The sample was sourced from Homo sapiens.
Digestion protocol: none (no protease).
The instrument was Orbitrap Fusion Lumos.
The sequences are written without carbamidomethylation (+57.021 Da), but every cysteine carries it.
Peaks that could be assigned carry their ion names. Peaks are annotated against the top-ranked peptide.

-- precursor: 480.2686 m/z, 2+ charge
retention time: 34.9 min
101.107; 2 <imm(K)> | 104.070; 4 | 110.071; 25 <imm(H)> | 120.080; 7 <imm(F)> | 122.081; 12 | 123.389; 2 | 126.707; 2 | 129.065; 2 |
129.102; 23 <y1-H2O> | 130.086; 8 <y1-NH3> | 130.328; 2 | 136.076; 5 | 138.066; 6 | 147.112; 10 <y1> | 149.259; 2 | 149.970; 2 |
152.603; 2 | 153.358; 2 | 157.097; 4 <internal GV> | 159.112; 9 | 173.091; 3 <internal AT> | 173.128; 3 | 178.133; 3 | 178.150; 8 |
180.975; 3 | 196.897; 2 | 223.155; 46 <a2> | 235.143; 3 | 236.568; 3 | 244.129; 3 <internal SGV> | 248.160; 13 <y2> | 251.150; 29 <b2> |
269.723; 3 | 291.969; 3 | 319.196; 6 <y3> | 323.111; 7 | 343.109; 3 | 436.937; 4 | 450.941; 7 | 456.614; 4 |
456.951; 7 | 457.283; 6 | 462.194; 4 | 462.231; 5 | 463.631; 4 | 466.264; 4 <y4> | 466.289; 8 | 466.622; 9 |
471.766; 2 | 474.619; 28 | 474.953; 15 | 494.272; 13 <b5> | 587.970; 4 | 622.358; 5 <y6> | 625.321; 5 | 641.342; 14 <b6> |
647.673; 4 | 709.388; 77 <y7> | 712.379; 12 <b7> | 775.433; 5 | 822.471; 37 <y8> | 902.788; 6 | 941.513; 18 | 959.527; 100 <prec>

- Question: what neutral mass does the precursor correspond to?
  Neutral mass = 2 × (m/z − 1.00728) = 958.523 Da.

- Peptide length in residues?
  Residues: 9.

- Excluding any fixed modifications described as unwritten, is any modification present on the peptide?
  No, none to report.

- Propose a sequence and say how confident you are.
  HISGVFATK
Estimated probability: 0.99

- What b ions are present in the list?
  b2, b5, b6 and b7.

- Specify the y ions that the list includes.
  y1, y2, y3, y4, y6, y7 and y8.

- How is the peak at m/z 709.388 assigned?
  The peak at m/z 709.388 is the ion y7, which here means the last 7 residues (SGVFATK), charge 1+.